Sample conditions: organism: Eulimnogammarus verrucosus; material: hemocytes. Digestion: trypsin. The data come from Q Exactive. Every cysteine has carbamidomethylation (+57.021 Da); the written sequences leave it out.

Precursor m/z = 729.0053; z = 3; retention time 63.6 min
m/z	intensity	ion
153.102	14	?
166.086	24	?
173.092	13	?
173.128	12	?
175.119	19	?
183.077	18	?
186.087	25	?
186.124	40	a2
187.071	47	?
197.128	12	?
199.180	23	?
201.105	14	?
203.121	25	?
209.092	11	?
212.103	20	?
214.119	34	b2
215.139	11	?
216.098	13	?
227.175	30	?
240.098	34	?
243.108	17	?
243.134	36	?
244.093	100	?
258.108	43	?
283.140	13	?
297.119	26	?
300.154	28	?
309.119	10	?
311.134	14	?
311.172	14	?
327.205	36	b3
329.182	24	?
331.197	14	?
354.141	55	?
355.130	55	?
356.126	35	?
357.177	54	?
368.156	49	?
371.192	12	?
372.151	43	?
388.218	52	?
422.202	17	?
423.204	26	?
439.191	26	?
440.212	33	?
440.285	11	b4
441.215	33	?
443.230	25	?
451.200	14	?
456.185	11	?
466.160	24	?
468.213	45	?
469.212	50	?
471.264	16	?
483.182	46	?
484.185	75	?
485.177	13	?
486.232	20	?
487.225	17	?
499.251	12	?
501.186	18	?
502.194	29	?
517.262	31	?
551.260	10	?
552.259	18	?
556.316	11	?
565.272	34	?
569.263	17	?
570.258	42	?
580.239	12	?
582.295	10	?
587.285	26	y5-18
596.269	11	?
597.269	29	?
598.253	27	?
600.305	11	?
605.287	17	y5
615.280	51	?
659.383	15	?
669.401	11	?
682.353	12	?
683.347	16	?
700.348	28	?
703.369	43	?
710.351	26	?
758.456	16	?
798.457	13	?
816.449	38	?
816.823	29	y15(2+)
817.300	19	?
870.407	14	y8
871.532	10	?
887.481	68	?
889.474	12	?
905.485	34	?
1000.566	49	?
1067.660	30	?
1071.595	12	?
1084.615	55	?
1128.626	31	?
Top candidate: NVLLLPM(ox)GACDDGAHSQNEK
ID confidence: 55%
Precursor neutral mass: 2183.994 Da